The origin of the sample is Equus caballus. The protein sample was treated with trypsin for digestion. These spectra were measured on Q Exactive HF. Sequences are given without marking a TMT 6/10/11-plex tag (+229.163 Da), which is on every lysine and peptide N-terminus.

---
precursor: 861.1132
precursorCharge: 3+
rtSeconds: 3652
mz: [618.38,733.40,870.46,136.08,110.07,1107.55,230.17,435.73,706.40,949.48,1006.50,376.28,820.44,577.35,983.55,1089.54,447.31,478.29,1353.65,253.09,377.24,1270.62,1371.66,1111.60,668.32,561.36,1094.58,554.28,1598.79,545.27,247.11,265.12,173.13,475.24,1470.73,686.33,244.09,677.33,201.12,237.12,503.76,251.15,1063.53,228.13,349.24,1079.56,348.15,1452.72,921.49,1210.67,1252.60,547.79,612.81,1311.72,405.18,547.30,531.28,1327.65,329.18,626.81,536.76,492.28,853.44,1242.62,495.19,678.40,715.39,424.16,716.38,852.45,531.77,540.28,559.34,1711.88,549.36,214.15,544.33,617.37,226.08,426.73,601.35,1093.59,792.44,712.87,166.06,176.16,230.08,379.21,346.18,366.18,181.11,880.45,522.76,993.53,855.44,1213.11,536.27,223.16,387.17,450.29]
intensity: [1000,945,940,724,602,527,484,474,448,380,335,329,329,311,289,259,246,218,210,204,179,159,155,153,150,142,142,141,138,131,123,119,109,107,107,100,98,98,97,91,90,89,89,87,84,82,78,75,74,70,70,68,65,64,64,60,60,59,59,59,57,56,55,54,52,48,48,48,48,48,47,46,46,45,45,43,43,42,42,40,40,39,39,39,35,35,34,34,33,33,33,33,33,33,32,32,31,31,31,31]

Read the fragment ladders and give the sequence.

Neutral mass 2580.318 Da (precursor m/z 861.1132, 3+).

Stepping through the y ions from the C-terminus, beginning from water plus a proton (19.018):
y1 376.28: +357.26 = K(+229.16)
y2 447.31: +71.03 = A
y3 561.36: +114.05 = N
y4 618.38: +57.02 = G
y5 733.40: +115.02 = D
y6 870.46: +137.06 = H
y7 983.55: +113.09 = L/I
y8 1111.60: +128.05 = Q
y9 1210.67: +99.07 = V
y10 1311.72: +101.05 = T
Whole peptide (MH+) minus the last y ion: 1269.61 = an unresolved gap

For the b series, read from the N-terminus and start from a proton (1.007):
b1 377.24: +376.23 = F with the terminal +229.16
b2 478.29: +101.05 = T
b3 577.35: +99.06 = V
b4 706.40: +129.05 = E
b5 820.44: +114.04 = N
b6 949.48: +129.04 = E
b7 1006.50: +57.02 = G
b8 1107.55: +101.05 = T
b9 1270.62: +163.07 = Y
b10 1371.66: +101.04 = T
b11 1470.73: +99.07 = V
b12 1598.79: +128.06 = Q
b13 1711.88: +113.09 = L/I

Spectrum assigned to FTVENEGTYTVQIHDGNAK (calc. 2580.323 Da). Caveat: nothing in these steps tells L from I.

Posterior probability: 0.99
Peaks accounted for: imm. H = 110.07, imm. Y = 136.08, internal-TV-CO = 173.13, internal-TV = 201.12, internal-IH-CO = 223.16, internal-EN-H2O = 226.08, internal-VQ = 228.13, cleaved tag = 230.17, internal-TY-CO = 237.12, internal-EN = 244.09, internal-TY-H2O = 247.11, internal-IH = 251.15, internal-HD = 253.09, internal-TY = 265.12, internal-TVQ = 329.18, a1 = 349.24, internal-IHD = 366.18, y1 = 376.28, b1 = 377.24, internal-QIH = 379.21, internal-HDGN = 424.16, y6-H2O 2+ = 426.73, y6 2+ = 435.73, y2 = 447.31, a2 = 450.29, b2 = 478.29, y7 2+ = 492.28, y3-NH3 = 544.33, y8-H2O 2+ = 547.30, y8-NH3 2+ = 547.79, a3 = 549.36, b3-H2O = 559.34, y3 = 561.36, b3 = 577.35, y4-NH3 = 601.35, y4 = 618.38, a4 = 678.40, b4 = 706.40, y5-H2O = 715.39, y5-NH3 = 716.38, y5 = 733.40, a5 = 792.44, b5 = 820.44, y6-H2O = 852.45, y6-NH3 = 853.44, precursor-NH3 3+ = 855.44, y6 = 870.46, a6 = 921.49, b6 = 949.48, y7 = 983.55, b7 = 1006.50, a8 = 1079.56, b8-H2O = 1089.54, y8-H2O = 1093.59, y8-NH3 = 1094.58, b8 = 1107.55, y8 = 1111.60, y9 = 1210.67, a9 = 1242.62, b9-H2O = 1252.60, b9 = 1270.62, y10 = 1311.72, b10-H2O = 1353.65, b10 = 1371.66, b11-H2O = 1452.72, b11 = 1470.73, b12 = 1598.79, b13 = 1711.88